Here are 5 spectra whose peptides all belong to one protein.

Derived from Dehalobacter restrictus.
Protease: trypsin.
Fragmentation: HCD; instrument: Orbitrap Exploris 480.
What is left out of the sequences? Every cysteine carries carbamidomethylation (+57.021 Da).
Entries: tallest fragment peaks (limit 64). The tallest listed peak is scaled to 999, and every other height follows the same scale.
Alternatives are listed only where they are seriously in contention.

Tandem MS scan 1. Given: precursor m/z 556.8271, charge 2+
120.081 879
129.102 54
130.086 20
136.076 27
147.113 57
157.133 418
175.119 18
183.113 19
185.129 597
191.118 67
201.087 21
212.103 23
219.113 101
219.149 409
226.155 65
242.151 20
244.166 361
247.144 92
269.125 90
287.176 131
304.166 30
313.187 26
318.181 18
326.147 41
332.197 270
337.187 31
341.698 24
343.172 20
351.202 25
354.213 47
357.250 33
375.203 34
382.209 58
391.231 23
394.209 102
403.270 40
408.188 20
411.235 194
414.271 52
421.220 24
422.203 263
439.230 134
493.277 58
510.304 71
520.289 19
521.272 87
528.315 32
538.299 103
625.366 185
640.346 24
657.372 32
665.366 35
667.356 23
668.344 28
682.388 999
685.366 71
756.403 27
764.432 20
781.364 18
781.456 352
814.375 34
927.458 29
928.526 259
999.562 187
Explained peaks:
- 120.081: immonium F
- 129.102: y1-H2O
- 130.086: y1-NH3
- 147.113: y1
- 157.133: a2
- 185.129: b2
- 191.118: int. AF-CO
- 212.103: int. PN
- 219.113: int. AF
- 219.149: int. FV-CO
- 226.155: y2-H2O
- 244.166: y2
- 247.144: int. FV
- 269.125: int. GPN
- 304.166: int. FVG
- 313.187: y6^2+
- 318.181: int. AFV
- 326.147: int. GPNG
- 332.197: b3
- 341.698: y7^2+
- 357.250: y3
- 375.203: int. AFVG
- 382.209: int. PNGL
- 391.231: y8^2+
- 414.271: y4
- 528.315: y5
- 625.366: y6
- 665.366: y7-NH3
- 682.388: y7
- 756.403: b8
- 764.432: y8-NH3
- 781.456: y8
- 928.526: y9
- 999.562: y10
Putative peptide: IAFVGPNGLPK
Certainty: 99%

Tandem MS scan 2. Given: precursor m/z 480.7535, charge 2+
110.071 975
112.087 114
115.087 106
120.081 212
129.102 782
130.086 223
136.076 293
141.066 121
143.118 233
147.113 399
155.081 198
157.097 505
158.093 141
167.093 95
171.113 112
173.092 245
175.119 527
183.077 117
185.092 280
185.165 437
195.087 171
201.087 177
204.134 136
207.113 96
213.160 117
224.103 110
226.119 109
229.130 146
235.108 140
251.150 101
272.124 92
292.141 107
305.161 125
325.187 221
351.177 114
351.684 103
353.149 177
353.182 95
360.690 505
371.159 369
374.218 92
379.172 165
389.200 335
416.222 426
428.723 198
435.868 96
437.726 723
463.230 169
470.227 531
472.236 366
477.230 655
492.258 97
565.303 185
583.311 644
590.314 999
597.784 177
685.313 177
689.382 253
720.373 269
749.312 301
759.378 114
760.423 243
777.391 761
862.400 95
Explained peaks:
- 129.102: y1-H2O
- 130.086: y1-NH3
- 147.113: y1
- 173.092: a2
- 183.077: b2-H2O
- 201.087: b2
- 272.124: b3
- 353.182: b4-H2O
- 472.236: precursor-NH3^2+
- 477.230: y5
- 590.314: y6
- 689.382: y7
- 760.423: y8
Putative peptide: EAAVLSGGEK
Certainty: 99%

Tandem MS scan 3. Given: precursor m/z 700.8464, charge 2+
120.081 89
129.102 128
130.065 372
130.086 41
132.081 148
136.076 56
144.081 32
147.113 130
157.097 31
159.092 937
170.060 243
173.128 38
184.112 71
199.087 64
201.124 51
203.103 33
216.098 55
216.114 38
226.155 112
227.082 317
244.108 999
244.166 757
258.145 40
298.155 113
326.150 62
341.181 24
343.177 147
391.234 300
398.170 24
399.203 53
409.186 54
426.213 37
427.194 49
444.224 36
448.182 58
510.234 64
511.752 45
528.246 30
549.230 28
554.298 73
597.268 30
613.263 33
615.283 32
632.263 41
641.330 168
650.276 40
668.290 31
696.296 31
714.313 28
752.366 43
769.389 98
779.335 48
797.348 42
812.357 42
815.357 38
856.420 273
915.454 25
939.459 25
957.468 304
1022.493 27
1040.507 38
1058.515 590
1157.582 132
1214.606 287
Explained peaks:
- 120.081: immonium F
- 129.102: y1-H2O
- 130.086: y1-NH3
- 136.076: immonium Y
- 147.113: y1
- 157.097: int. GV
- 159.092: immonium W
- 173.128: int. VT-CO
- 201.124: int. VT
- 203.103: int. TT
- 216.098: int. SQ
- 216.114: a2
- 226.155: y2-H2O
- 244.108: b2
- 244.166: y2
- 258.145: int. GVT
- 343.177: b3
- 391.234: y3
- 398.170: int. SYF
- 426.213: b4-H2O
- 444.224: b4
- 554.298: y4
- 641.330: y5
- 752.366: y6-NH3
- 769.389: y6
- 856.420: y7
- 939.459: y8-H2O
- 957.468: y8
- 1040.507: y9-H2O
- 1058.515: y9
- 1157.582: y10
- 1214.606: y11
Putative peptide: WGVTTSQSYFPK
Certainty: 99%

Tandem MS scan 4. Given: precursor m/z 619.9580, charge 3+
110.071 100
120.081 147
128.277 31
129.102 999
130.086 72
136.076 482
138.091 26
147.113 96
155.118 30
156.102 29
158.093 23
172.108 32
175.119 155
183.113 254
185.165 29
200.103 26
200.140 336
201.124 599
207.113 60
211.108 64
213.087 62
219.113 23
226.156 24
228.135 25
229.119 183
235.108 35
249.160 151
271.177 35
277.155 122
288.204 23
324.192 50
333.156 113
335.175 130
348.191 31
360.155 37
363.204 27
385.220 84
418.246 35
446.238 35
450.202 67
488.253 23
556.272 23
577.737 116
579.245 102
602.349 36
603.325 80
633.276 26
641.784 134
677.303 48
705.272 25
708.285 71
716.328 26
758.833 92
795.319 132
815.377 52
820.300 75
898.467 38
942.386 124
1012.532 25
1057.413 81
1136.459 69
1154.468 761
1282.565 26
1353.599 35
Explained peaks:
- 120.081: immonium F
- 129.102: y1-H2O
- 130.086: y1-NH3
- 136.076: immonium Y
- 147.113: y1
- 200.140: int. AK
- 201.124: a2
- 207.113: int. YA-CO
- 211.108: b2-H2O
- 213.087: int. PD
- 226.156: int. KP
- 229.119: b2
- 235.108: int. YA
- 249.160: int. LY-CO
- 277.155: int. LY
- 324.192: b3-H2O
- 335.175: y3
- 348.191: int. LYA
- 360.155: int. PDF
- 363.204: int. YAK
- 450.202: y4
- 488.253: int. KPDF
- 577.737: y10^2+
- 579.245: y5
- 633.276: y11-NH3^2+
- 641.784: y11^2+
- 677.303: y12^2+
- 705.272: int. PDFSEE
- 708.285: y6
- 758.833: y13^2+
- 795.319: y7
- 815.377: y14^2+
- 898.467: b8-H2O
- 942.386: y8
- 1057.413: y9
- 1136.459: y10-H2O
- 1154.468: y10
- 1282.565: y11
- 1353.599: y12
Putative peptide: EVLYAKPDFSEEDGMK
Certainty: 99%

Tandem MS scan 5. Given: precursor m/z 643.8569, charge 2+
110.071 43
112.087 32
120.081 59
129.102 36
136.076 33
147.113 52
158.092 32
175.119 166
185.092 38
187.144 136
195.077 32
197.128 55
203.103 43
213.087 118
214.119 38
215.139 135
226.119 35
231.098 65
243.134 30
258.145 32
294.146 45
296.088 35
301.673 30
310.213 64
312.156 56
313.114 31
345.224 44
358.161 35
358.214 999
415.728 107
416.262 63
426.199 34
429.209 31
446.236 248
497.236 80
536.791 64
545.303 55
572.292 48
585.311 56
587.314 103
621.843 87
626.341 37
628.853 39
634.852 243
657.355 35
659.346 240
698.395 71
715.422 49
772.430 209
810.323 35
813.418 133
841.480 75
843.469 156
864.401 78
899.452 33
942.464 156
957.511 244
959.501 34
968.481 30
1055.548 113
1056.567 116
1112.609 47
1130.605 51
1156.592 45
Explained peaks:
- 112.087: immonium R-NH3
- 158.092: y1-NH3
- 175.119: y1
- 185.092: int. PS
- 187.144: a2
- 197.128: b2-H2O
- 215.139: b2
- 243.134: int. LE
- 301.673: y5^2+
- 310.213: b3-H2O
- 358.161: int. LED
- 358.214: y6^2+
- 415.728: y7^2+
- 429.209: y4-NH3
- 446.236: y4
- 536.791: y9^2+
- 572.292: b5
- 585.311: y5-NH3
- 587.314: y10^2+
- 634.852: precursor-H2O^2+
- 698.395: y6-NH3
- 715.422: y6
- 813.418: y7-NH3
- 841.480: b7
- 942.464: y8-NH3
- 1055.548: y9-NH3
- 1156.592: y10-NH3
Putative peptide: LTLEDIRPSSR
Certainty: 99%
Likely also present: ETVNALNEAGLR (2+), giving b2 231.098, y3 345.224, y4 416.262, y5 545.303, y6 659.346, y7 772.430, y8 843.469, y9 957.511

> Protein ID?
ATP-binding cassette domain-containing protein (GQ588_08185, A0A857DH07).

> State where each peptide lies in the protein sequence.
EVLYAKPDFSEEDGMK (100-115), LTLEDIRPSSR (292-302), IAFVGPNGLPK (348-358), WGVTTSQSYFPK (378-389), EAAVLSGGEK (435-444).

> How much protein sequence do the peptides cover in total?
Coverage = 60/539 residues = 11%.